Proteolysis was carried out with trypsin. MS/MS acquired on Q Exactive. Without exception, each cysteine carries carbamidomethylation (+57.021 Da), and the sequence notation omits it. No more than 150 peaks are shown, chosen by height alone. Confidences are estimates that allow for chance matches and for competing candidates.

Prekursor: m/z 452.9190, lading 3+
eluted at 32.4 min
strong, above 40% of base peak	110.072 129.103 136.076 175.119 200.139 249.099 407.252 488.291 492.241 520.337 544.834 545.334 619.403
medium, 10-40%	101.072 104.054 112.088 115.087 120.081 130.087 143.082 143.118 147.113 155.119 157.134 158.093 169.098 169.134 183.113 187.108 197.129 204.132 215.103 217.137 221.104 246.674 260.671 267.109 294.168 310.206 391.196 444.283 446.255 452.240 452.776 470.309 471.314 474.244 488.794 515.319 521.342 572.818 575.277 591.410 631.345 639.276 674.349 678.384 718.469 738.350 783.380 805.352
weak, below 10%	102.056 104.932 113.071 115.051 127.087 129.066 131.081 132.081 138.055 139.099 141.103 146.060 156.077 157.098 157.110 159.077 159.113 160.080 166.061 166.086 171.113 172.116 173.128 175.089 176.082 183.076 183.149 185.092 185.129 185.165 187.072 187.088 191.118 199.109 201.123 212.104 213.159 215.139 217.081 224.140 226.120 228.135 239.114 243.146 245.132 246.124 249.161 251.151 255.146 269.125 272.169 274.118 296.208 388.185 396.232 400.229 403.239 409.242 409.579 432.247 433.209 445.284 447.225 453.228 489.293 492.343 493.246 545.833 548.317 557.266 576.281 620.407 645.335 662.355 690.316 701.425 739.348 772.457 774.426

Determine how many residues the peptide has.
11 residues in total.

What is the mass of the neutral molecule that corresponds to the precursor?
1355.735 Da, i.e. (m/z − 1.00728) × 3.

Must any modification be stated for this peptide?
Yes, the peptide bears oxidation on M7.

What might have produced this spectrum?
{"RHLLVVM(ox)TSER": "confident, 99%"}

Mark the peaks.
imm(E): 102.056
imm(M): 104.054
imm(H): 110.072
imm(R-NH3): 112.088
y1-H2O: 157.110
y1-NH3: 158.093
y1: 175.119
b3^2: 204.132
b4^2: 260.671
b2: 294.168
b5^2: 310.206
y3: 391.196
b3: 407.252
VVM(ox)T internal: 447.225
y4: 492.241
a4: 492.343
y4 13C: 493.246
b4: 520.337
b4 13C: 521.342
y5-CH4SO: 575.277
y5-CH4SO 13C: 576.281
a5: 591.410
b5: 619.403
b5 13C: 620.407
y5: 639.276
y6-CH4SO: 674.349
b6: 718.469
y6: 738.350
y6 13C: 739.348

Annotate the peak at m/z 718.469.
The ion b6 gives the peak at m/z 718.469; it corresponds to the first 6 residues (RHLLVV), charge 1+.

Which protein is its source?
ATP synthase gamma chain (atpG, A1B8N9), residues 78 to 88.

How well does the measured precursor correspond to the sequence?
Against the calculated m/z of 452.9187, the error is +0.6 ppm.